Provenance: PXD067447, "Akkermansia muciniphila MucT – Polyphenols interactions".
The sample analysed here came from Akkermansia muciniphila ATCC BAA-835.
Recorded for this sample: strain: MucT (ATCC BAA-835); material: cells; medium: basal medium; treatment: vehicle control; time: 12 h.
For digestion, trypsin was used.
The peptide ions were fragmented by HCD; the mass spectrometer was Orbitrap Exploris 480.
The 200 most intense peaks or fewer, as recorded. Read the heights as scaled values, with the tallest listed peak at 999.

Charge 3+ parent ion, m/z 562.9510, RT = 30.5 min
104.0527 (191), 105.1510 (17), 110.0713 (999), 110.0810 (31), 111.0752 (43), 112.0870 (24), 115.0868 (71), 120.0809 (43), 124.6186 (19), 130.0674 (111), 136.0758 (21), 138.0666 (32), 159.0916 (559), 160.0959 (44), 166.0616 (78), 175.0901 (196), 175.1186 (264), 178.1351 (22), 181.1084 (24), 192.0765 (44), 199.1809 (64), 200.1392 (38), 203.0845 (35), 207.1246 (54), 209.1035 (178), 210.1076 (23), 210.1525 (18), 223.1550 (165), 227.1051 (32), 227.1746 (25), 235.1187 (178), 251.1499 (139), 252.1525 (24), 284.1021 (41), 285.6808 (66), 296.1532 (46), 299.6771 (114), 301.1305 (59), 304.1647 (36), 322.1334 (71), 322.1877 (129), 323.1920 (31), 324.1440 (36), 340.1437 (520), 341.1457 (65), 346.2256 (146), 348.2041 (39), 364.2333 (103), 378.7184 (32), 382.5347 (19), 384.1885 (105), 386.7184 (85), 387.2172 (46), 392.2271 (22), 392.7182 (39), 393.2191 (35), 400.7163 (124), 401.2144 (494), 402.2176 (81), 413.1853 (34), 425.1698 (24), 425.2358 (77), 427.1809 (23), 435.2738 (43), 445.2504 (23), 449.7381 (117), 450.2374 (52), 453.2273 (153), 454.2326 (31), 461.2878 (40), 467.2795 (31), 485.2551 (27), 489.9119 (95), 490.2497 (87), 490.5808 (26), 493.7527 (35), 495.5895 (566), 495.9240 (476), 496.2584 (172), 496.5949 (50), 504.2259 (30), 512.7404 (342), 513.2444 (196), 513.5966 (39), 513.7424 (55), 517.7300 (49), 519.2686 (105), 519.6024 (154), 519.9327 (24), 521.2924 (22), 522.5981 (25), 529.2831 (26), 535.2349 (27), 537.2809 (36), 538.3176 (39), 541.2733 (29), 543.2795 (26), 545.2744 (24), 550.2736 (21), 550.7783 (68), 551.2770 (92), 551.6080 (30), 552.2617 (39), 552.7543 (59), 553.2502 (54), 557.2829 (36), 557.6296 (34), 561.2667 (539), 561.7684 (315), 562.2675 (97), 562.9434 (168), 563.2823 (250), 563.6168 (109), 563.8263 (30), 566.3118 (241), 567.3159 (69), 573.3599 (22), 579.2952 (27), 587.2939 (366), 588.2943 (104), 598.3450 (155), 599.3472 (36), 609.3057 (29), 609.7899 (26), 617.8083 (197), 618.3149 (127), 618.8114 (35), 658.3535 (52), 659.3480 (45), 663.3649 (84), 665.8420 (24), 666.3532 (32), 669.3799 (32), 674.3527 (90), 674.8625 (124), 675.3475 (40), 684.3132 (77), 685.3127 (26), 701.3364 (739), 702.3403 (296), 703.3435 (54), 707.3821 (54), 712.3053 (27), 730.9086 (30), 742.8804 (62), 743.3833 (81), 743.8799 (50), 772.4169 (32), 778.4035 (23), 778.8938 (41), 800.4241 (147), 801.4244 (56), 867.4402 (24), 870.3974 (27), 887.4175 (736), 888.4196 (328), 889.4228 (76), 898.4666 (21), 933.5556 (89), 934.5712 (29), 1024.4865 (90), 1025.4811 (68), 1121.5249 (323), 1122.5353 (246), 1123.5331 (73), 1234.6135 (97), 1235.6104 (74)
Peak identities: [(175.1186, "y1+ +R"), (304.1647, "y2+ +E"), (401.2144, "y3+ +P"), (587.2939, "y4+ +W"), (701.3364, "y5+ +N"), (887.4175, "y6+ +W"), (512.7404, "y7++ +H"), (1121.5249, "y8+ +P"), (561.2667, "y8++"), (1234.6135, "y9+ +L"), (617.8083, "y9++"), (674.3527, "y10++ +I"), (742.8804, "y11++ +H"), (495.5895, "y11+++"), (778.4035, "y12++ +A"), (519.2686, "y12+++"), (203.0845, "b2+ +MA"), (340.1437, "b3+ +H"), (453.2273, "b4+ +I"), (566.3118, "b5+ +L"), (663.3649, "b6+ +P"), (800.4241, "b7+ +H"), (400.7163, "b7++"), (493.7527, "b8++ +W"), (550.7783, "b9++ +N"), (384.1885, "y3-NH3+"), (684.3132, "y5-NH3+"), (870.3974, "y6-NH3+"), (504.2259, "y7-NH3++"), (552.2617, "y8-H2O++"), (552.7543, "y8-NH3++"), (665.8420, "y10-NH3++"), (322.1334, "b3-H2O+"), (175.0901, "a2+"), (425.2358, "a4+"), (538.3176, "a5+"), (181.1084, "internal AH-CO"), (199.1809, "internal IL-CO"), (207.1246, "internal PH-CO"), (209.1035, "internal AH"), (223.1550, "internal HI-CO"), (227.1746, "internal IL"), (235.1187, "internal PH"), (251.1499, "internal HI"), (296.1532, "internal HW-CO"), (301.1305, "internal WN"), (322.1877, "internal AHI"), (324.1440, "internal HW"), (348.2041, "internal LPH"), (364.2333, "internal HIL"), (413.1853, "internal WPE"), (435.2738, "internal AHIL"), (461.2878, "internal HILP"), (104.0527, "imm(M)"), (110.0713, "imm(H)"), (112.0870, "imm(R-NH3)"), (159.0916, "imm(W)"), (111.0752, "imm(H) M+1"), (160.0959, "imm(W) M+1"), (210.1076, "internal AH M+1"), (252.1525, "internal HI M+1"), (323.1920, "internal AHI M+1"), (341.1457, "b3+ M+1"), (402.2176, "y3+ M+1"), (454.2326, "b4+ M+1"), (495.9240, "y11+++ M+1"), (496.2584, "y11+++ M+2"), (496.5949, "y11+++ M+3"), (513.2444, "y7++ M+1"), (513.7424, "y7++ M+2"), (519.6024, "y12+++ M+1"), (519.9327, "y12+++ M+2"), (551.2770, "b9++ M+1"), (561.7684, "y8++ M+1"), (562.2675, "y8++ M+2"), (567.3159, "b5+ M+1"), (588.2943, "y4+ M+1"), (618.3149, "y9++ M+1"), (618.8114, "y9++ M+2"), (685.3127, "y5-NH3+ M+1"), (702.3403, "y5+ M+1"), (703.3435, "y5+ M+2"), (743.3833, "y11++ M+1"), (743.8799, "y11++ M+2"), (801.4244, "b7+ M+1"), (888.4196, "y6+ M+1"), (889.4228, "y6+ M+2"), (1122.5353, "y8+ M+1"), (1123.5331, "y8+ M+2"), (1235.6104, "y9+ M+1")]
Peptide call: MAHILPHWNWPER
How sure: 0.99
Elemental formula: C79H111N23O17S; Protein: Glycoside hydrolase family 2 sugar binding (Amuc_0290, B2UMS6); Protein positions: 784-796; Species: Akkermansia muciniphila; Order not shown by the fragments: none